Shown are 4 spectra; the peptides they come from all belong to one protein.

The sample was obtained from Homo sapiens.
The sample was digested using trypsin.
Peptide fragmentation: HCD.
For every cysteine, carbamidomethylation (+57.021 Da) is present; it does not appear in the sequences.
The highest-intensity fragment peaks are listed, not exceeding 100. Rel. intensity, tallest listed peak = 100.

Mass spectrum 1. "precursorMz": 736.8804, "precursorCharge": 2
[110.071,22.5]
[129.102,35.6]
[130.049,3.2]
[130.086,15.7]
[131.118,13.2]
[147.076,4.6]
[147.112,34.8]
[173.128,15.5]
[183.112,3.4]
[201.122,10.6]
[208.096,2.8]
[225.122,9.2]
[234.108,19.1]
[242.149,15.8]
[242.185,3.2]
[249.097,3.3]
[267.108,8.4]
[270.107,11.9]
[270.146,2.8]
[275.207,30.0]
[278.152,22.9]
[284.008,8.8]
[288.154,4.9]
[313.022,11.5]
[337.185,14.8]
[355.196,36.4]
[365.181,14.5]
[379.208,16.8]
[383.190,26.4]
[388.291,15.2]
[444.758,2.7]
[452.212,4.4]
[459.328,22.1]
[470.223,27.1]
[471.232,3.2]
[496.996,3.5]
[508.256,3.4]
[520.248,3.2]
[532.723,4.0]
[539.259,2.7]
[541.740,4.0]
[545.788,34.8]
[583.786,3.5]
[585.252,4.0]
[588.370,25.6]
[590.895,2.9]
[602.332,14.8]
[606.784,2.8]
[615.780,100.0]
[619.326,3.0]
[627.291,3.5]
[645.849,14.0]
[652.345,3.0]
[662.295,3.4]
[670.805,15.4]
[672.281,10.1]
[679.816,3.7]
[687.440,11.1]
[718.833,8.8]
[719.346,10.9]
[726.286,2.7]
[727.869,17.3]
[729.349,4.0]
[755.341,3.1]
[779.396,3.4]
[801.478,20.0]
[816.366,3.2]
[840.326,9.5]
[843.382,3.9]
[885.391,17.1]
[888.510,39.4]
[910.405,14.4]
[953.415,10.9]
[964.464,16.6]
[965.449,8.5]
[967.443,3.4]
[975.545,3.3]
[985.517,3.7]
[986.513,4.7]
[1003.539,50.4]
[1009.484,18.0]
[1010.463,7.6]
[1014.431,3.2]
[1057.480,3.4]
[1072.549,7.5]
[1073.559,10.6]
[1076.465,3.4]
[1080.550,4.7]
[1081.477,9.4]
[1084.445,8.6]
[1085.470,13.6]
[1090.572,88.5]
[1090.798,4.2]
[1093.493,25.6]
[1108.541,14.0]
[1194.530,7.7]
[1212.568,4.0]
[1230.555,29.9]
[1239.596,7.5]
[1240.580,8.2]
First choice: (pyro)-QASLSDSNVEALKK
How sure: almost certain
Peak identities: y1-H2O (129.102) | y1-NH3 (130.086) | y1 (147.112) | int SL-CO (173.128) | int SL-H2O (183.112) | int SL (201.122) | int LK (242.185) | b3 (270.107) | int SLS-H2O (270.146) | y2 (275.207) | int SLS (288.154) | a4 (355.196) | b4-H2O (365.181) | b4 (383.190) | y3 (388.291) | y8²⁺ (444.758) | b5-H2O (452.212) | y4 (459.328) | b5 (470.223) | y10²⁺ (545.788) | b6 (585.252) | y5 (588.370) | y11²⁺ (602.332) | y12²⁺ (645.849) | b7 (672.281) | y6 (687.440) | p-H2O²⁺ (727.869) | y7 (801.478) | b9 (885.391) | y8 (888.510) | y9-NH3 (986.513) | y9 (1003.539) | b10 (1014.431) | a11 (1057.480) | b11 (1085.470) | y10 (1090.572)

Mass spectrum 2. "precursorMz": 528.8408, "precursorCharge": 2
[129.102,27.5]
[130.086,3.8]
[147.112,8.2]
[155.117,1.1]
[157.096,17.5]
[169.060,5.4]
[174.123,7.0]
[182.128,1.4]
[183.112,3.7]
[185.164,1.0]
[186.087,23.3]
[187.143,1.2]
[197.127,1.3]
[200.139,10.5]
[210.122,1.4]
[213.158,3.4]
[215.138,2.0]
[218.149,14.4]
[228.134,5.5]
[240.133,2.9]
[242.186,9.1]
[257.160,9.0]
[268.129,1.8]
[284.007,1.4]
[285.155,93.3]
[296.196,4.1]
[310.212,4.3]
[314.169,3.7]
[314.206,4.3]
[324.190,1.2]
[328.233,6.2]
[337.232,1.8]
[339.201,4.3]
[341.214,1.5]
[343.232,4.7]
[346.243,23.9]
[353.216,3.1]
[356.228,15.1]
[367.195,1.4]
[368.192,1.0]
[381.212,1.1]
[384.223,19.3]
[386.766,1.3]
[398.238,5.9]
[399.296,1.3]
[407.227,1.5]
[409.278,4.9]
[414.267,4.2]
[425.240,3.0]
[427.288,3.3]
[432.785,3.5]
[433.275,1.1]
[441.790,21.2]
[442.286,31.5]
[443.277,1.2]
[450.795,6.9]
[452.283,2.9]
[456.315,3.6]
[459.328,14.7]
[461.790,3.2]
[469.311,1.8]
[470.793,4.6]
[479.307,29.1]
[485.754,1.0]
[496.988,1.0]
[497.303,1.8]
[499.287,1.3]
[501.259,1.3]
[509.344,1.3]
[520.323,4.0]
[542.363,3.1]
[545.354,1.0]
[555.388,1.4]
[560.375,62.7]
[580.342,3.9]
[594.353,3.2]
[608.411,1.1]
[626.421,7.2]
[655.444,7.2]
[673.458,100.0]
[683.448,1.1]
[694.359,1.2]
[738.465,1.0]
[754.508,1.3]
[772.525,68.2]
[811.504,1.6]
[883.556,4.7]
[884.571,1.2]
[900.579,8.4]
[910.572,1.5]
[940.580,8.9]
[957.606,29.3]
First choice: VGQVITIKAK
How sure: almost certain
Peak identities: a2 (129.102) | y1-NH3 (130.086) | y1 (147.112) | b2 (157.096) | int VI-CO (185.164) | int GQ (186.087) | int IT-CO (187.143) | int IT-H2O (197.127) | y2-H2O (200.139) | int VI (213.158) | int IT (215.138) | y2 (218.149) | int QV (228.134) | int IK (242.186) | a3 (257.160) | b3-NH3 (268.129) | b3 (285.155) | int VIT-H2O (296.196) | int VIT (314.206) | y3-H2O (328.233) | y6²⁺ (337.232) | int QVI (341.214) | int TIK (343.232) | y3 (346.243) | a4 (356.228) | b4-NH3 (367.195) | b4 (384.223) | y7²⁺ (386.766) | int GQVI (398.238) | int TIKA (414.267) | int VITI (427.288) | y8-H2O²⁺ (441.790) | y8-NH3²⁺ (442.286) | y8²⁺ (450.795) | int ITIK (456.315) | y4 (459.328) | a5 (469.311) | y9-NH3²⁺ (470.793) | y9²⁺ (479.307) | b5 (497.303) | p-NH3²⁺ (520.323) | y5-H2O (542.363) | y5 (560.375) | b6-H2O (580.342) | y6-H2O (655.444) | y6 (673.458) | y7-H2O (754.508) | y7 (772.525) | y8-NH3 (883.556) | y8 (900.579) | b9 (910.572) | y9-NH3 (940.580) | y9 (957.606)

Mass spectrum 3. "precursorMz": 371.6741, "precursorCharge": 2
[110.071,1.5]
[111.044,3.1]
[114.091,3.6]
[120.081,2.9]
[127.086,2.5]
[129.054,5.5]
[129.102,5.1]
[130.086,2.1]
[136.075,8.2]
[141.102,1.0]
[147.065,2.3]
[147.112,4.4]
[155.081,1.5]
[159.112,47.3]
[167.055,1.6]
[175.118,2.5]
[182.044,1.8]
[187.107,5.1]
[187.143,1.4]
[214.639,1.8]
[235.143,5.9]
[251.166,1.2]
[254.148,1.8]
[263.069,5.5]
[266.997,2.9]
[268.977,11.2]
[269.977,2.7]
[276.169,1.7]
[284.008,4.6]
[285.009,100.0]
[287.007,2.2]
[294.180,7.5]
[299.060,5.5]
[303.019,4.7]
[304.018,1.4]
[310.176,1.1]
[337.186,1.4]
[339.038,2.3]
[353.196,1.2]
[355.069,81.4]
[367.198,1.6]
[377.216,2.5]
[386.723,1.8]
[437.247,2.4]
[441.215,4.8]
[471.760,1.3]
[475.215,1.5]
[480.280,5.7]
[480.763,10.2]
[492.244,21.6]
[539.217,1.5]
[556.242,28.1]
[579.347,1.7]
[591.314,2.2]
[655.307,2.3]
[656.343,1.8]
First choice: SVDM(ox)FK
How sure: almost certain
Peak identities: immonium F (120.081) | y1-H2O (129.102) | y1-NH3 (130.086) | y1 (147.112) | a2 (159.112) | b2 (187.107) | y2-H2O (276.169) | y2 (294.180) | y3-CH4SO (377.216) | y3 (441.215) | y4-CH4SO (492.244) | y4-NH3 (539.217) | y4 (556.242) | y5-CH4SO (591.314) | y5 (655.307)

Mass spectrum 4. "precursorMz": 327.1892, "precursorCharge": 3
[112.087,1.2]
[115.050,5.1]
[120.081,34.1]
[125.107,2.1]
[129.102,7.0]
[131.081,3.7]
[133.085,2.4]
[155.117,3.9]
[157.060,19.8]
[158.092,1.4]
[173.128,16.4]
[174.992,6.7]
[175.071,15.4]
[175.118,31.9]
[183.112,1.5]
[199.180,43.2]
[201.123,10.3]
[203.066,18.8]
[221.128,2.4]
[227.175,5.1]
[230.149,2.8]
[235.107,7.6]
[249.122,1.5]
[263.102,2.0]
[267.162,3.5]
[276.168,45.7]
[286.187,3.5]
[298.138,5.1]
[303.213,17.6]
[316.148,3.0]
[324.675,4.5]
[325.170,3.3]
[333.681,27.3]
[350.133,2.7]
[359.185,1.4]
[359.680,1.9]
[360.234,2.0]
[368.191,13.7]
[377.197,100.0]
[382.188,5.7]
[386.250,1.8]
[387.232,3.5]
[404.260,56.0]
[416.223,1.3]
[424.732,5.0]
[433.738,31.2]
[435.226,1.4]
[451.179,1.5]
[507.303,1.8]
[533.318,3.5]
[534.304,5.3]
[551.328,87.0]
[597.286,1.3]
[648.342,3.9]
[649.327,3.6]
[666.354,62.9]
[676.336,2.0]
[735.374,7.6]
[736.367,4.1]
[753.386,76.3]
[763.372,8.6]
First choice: LLSDFTKR
How sure: almost certain
Peak identities: immonium R-NH3 (112.087) | immonium F (120.081) | y1-NH3 (158.092) | int LS-CO (173.128) | int SD-CO (175.071) | y1 (175.118) | int LS-H2O (183.112) | a2 (199.180) | int LS (201.123) | int SD (203.066) | int FT-CO (221.128) | b2 (227.175) | int TK (230.149) | int DF-CO (235.107) | int FT (249.122) | int DF (263.102) | y4-H2O²⁺ (267.162) | y4²⁺ (276.168) | y2-NH3 (286.187) | int LSD-H2O (298.138) | y2 (303.213) | int LSD (316.148) | y5-H2O²⁺ (324.675) | y5-NH3²⁺ (325.170) | y5²⁺ (333.681) | int SDF (350.133) | y6-H2O²⁺ (368.191) | y6²⁺ (377.197) | y3-H2O (386.250) | y3-NH3 (387.232) | y3 (404.260) | y7-H2O²⁺ (424.732) | y7²⁺ (433.738) | int SDFT (451.179) | y4-H2O (533.318) | y4-NH3 (534.304) | y4 (551.328) | y5-H2O (648.342) | y5-NH3 (649.327) | y5 (666.354) | y6-H2O (735.374) | y6-NH3 (736.367) | y6 (753.386)

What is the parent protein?
Acetyl-coenzyme A thioesterase (ACOT12, Q8WYK0).

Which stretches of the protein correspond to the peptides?
VGQVITIKAK (67-76), SVDMFK (229-234), QASLSDSNVEALKK (348-361), LLSDFTKR (406-413).

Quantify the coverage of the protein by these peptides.
Residues covered: 38; residues in the protein: 555; coverage: 7%.